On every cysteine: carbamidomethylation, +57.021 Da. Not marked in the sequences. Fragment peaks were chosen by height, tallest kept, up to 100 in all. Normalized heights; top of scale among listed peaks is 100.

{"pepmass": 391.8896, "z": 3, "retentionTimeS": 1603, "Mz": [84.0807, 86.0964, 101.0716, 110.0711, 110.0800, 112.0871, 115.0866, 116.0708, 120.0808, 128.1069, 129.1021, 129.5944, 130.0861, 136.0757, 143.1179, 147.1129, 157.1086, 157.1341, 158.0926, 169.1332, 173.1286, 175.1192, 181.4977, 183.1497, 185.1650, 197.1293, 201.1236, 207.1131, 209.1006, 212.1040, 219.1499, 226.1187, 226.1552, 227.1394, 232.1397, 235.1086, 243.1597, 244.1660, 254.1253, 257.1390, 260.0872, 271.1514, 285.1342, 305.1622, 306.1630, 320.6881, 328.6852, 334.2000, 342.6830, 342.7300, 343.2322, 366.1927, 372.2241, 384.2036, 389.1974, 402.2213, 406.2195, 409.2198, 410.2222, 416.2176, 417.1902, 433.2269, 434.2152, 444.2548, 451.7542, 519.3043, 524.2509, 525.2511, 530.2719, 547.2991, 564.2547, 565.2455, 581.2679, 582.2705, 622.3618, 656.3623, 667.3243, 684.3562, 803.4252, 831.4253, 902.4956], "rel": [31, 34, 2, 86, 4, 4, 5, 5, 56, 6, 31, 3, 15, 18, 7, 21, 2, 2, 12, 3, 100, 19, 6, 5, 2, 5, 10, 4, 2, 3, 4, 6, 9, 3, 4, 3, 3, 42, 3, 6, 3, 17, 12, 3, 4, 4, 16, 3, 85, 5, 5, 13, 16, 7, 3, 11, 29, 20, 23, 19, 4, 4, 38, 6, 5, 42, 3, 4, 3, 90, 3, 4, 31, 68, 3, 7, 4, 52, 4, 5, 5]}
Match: RNYLHFVPK (confidence 99%)
Formula: C56H84N16O12 | Calculated mass: 1172.6455 Da | Share of listed intensity explained: 62% | Source protein: Small ribosomal subunit protein uS17 (RPS11, A0A125YQR6) | Position in protein: 90-98 | Organism: Toxoplasma gondii | Precursor neutral mass: 1172.647 Da | Residues whose order the peaks leave open: R1-N2
Matched peaks: 84.0807 (imm(K-17)), 86.0964 (imm(L/I)), 110.0711 (imm(H)), 112.0871 (imm(R-17)), 120.0808 (imm(F)), 129.1021 (y1-18), 130.0861 (y1-17), 136.0757 (imm(Y)), 147.1129 (y1), 169.1332 (internal-VP-28), 197.1293 (internal-VP), 209.1006 (b3-17^2), 226.1552 (y2-18), 227.1394 (y2-17), 243.1597 (a2), 244.1660 (y2), 254.1253 (b2-17), 257.1390 (internal-HF-28), 271.1514 (b2), 285.1342 (internal-HF), 342.6830 (b5^2), 343.2322 (y3), 384.2036 (internal-HFV), 406.2195 (a3), 416.2176 (b6^2), 417.1902 (b3-17), 434.2152 (b3), 519.3043 (a4), 530.2719 (b4-17), 547.2991 (b4), 656.3623 (a5), 684.3562 (b5), 831.4253 (b6)

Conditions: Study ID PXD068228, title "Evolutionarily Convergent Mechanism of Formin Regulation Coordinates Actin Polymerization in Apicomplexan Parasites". This one is from Toxoplasma gondii ME49. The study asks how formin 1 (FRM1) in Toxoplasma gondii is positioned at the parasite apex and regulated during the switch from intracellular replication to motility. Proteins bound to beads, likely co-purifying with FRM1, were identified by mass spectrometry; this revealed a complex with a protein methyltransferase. Conditions of this sample: strain: ME49; extract: in-gel tryptic digest. Digest: trypsin. Recorded on Orbitrap Eclipse.